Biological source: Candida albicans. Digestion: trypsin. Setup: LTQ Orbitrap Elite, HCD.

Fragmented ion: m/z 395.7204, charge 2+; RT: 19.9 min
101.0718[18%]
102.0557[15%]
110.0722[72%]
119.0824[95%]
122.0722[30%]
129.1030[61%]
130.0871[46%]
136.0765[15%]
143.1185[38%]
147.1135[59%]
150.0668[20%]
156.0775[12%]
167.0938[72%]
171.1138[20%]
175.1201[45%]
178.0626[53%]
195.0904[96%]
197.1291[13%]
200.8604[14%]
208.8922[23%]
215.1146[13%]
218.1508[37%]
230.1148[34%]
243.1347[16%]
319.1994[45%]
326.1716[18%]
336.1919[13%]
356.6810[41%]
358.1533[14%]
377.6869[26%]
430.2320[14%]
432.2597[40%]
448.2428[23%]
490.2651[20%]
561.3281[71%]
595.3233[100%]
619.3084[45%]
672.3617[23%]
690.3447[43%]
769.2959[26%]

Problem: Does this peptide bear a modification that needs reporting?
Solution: The answer is no.

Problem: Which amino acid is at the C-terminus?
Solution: Lysine (K)

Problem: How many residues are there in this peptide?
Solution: Residues: 7.

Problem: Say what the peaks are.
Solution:
147.1135	y1 +K
218.1508	y2 +A
319.1994	y3 +T
448.2428	y4 +E
561.3281	y5 +L
230.1148	b2 +TQ
129.1030	y1-18
130.0871	y1-17
430.2320	y4-18
672.3617	y6-17
336.1919	y6-18^2+
326.1716	b3-17
101.0718	immonium Q
102.0557	immonium E

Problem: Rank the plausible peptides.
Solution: TQLETAK (confidence 99%)

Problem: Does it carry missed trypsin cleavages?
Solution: None were missed.

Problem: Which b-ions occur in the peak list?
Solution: b2.